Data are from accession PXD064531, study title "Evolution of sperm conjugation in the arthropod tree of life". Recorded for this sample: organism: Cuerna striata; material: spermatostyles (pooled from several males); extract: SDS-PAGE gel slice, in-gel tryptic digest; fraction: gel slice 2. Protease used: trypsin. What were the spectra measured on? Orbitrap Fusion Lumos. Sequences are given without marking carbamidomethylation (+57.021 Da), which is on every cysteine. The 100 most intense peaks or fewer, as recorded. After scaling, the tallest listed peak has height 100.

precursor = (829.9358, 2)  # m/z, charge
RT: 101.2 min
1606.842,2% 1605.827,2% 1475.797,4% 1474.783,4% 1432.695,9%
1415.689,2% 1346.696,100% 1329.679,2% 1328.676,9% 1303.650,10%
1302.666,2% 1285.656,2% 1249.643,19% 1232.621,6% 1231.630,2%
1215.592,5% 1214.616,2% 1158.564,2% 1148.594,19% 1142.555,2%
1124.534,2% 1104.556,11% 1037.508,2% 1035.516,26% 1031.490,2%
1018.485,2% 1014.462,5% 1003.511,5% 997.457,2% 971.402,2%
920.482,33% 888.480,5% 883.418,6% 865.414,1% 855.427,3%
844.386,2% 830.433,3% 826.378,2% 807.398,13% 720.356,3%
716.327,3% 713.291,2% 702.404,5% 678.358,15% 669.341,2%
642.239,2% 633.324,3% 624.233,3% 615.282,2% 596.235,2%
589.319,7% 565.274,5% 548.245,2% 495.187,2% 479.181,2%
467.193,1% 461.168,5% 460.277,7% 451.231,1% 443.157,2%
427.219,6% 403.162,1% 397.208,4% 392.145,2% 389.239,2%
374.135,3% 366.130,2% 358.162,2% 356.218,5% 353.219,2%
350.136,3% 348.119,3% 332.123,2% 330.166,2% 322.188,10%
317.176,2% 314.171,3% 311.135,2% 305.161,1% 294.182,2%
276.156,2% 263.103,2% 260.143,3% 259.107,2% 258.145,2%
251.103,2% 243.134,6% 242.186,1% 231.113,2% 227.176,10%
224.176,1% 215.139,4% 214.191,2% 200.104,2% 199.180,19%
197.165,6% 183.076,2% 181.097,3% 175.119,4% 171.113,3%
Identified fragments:
199.180 → a2+
227.176 → b2+
258.145 → y2-H2O+
276.156 → y2+
314.171 → internal IEA
356.218 → b3+
389.239 → y3+
403.162 → internal TDW
460.277 → y4+
589.319 → y5+
702.404 → y6+
888.480 → y7+
1003.511 → y8+
1104.556 → y9+
1214.616 → y10-H2O+
1215.592 → y10-NH3+
1232.621 → y10+
1303.650 → y11+
1432.695 → y12+
Sequence: LIEAQTDWLEALEK (99%)
PTMs: none | Formula: C75H119N17O25 | Theoretical neutral mass: 1657.8563 Da | Precursor error: +0.4 ppm | Share of listed intensity explained: 21% | Neutral mass: 1657.857 Da
Probable co-eluting peptide: KIEFDSYMKPTLDLELNEFR, 3+, precursor 830.09. Ions: y1+ 175.119, b2+ 242.186, y2+ 322.188, y3+ 451.231, y4+ 565.274, b5+ 633.324, y5+ 678.358, b6+ 720.356, y6+ 807.398, b7+ 883.418, y7+ 920.482, b8+ 1014.462, y8+ 1035.516, b9+ 1142.555, y9+ 1148.594, y10+ 1249.643, y11+ 1346.696, y12+ 1474.783, y13+ 1605.827